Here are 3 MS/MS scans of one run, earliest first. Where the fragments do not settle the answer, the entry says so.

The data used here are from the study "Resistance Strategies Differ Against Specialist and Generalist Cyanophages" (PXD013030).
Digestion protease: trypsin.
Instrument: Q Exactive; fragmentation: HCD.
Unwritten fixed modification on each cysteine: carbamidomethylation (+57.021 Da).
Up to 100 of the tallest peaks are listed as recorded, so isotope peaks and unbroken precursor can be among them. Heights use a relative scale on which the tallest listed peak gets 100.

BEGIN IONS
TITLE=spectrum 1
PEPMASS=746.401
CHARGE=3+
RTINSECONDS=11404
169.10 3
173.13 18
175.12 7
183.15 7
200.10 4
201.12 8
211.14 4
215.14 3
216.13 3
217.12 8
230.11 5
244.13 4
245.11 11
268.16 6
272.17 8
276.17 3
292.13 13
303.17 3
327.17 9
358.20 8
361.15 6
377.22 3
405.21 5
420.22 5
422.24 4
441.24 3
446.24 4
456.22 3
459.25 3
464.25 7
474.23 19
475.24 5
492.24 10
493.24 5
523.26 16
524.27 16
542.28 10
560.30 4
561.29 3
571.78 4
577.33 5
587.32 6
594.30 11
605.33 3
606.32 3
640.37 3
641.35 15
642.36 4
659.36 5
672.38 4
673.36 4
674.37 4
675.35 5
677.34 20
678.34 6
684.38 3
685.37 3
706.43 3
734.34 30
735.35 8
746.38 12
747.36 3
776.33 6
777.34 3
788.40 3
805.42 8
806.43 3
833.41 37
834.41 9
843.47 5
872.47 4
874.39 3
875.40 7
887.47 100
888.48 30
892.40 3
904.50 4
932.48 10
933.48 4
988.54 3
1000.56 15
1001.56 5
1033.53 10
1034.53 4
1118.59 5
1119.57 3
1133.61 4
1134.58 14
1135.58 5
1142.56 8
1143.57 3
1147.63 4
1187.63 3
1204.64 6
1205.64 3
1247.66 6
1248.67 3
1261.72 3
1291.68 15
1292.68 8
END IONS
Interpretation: RPLPELPEADFQALEQQVR selected as M+1
Probability: 0.30
Other contenders: RPLPELPEADFQ(deam)ALEQQVR - 0.05
Deamidation and a 13C precursor both add about 1 Da.
Peak assignments, assuming the first:
y1 175.12
y5 659.36
y7 843.47
y7^2 422.24
b6 706.43
b10 1118.59
y5-H2O 641.35
b11-H2O 1247.66
y5-H2O 13C 642.36
b11-H2O 13C 1248.67

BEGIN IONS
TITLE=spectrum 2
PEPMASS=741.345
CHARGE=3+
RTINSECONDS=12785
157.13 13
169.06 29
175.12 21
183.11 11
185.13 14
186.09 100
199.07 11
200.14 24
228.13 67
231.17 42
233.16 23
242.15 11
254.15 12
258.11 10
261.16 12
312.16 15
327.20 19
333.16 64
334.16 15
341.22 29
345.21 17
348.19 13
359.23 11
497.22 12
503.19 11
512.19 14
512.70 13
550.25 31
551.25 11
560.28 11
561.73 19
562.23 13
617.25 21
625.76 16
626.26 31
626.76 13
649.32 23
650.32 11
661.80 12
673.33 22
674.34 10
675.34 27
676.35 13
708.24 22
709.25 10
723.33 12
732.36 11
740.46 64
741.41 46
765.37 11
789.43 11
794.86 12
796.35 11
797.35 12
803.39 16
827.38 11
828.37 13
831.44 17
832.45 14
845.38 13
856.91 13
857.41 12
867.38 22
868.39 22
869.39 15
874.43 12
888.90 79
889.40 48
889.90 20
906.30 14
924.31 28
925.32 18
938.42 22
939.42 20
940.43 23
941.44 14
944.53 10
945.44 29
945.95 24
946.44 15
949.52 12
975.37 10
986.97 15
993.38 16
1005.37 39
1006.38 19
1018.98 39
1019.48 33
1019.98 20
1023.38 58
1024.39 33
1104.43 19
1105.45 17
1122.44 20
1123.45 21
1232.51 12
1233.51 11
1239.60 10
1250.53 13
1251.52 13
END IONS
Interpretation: GQFISTSEIDALAAM(ox)VSDSNK, carrying a sodium ion in place of a proton (+21.982 Da) at an undetermined site
Probability: 0.90
Other contenders: none in contention
Peak assignments:
y2 261.16
y3 348.19
y5 550.25
y6 649.32
y7 796.35
y8 867.38
y9 938.42
y15^2 794.86
y16^2 845.38
y17^2 888.90
y18^2 945.44
y19^2 1018.98
b2 186.09
b3 333.16
y8-CH4SO 803.39
y17-CH4SO^2 856.91
y19-CH4SO^2 986.97
b2-NH3 169.06
internal ALAA 327.20
b3 13C 334.16
y5 13C 551.25
y6 13C 650.32
y17-CH4SO^2 13C 857.41
y8 13C 868.39
y8 13C2 869.39
y17^2 13C 889.40
y17^2 13C2 889.90
y9 13C 939.42
y9 13C2 940.43
y9 13C3 941.44
y18^2 13C 945.95
y19^2 13C 1019.48
y19^2 13C2 1019.98

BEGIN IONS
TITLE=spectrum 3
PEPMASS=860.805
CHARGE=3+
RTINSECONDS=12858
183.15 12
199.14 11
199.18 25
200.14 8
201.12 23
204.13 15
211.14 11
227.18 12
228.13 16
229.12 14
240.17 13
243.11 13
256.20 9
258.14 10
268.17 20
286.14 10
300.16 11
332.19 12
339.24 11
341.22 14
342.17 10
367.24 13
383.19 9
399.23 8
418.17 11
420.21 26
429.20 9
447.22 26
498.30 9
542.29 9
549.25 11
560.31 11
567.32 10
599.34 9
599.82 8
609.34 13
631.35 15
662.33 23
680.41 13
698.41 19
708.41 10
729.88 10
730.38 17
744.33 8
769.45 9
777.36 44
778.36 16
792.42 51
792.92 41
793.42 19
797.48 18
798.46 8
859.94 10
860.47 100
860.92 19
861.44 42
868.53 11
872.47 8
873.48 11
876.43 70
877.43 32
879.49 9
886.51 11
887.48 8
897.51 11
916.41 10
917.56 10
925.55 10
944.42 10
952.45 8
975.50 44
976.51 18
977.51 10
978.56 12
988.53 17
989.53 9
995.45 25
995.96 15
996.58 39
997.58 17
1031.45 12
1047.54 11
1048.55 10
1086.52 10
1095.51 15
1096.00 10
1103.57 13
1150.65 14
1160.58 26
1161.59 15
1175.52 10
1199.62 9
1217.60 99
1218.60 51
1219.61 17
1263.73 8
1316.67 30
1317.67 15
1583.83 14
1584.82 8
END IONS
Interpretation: VVGELSLVAGAPGLVGGQVVDLESEGK selected as M+1
Probability: 0.99
Other contenders: none in contention
Peak assignments:
y2 204.13
y4 420.21
y5 549.25
y6 662.33
y7 777.36
y8 876.43
y9 975.50
y10 1103.57
y11 1160.58
y12 1217.60
y13 1316.67
y16 1583.83
y16^2 792.42
b2 199.14
b5 498.30
b7 698.41
b8 797.48
b10 925.55
b11 996.58
b13 1150.65
b14 1263.73
y10-NH3 1086.52
b6-H2O 567.32
b7-H2O 680.41
b11-H2O 978.56
p^3 860.47
internal QV-CO 200.14
internal LS 201.12
internal QV 228.13
internal DL 229.12
internal GGQ 243.11
internal PGL 268.17
internal VGE 286.14
internal GEL 300.16
internal LVAG 341.22
internal PGLV 367.24
internal VGEL 399.23
y7 13C 778.36
y16^2 13C 792.92
y16^2 13C2 793.42
y8 13C 877.43
y9 13C 976.51
y9 13C2 977.51
b11 13C 997.58
y11 13C 1161.59
y12 13C 1218.60
y12 13C2 1219.61
y13 13C 1317.67
y16 13C 1584.82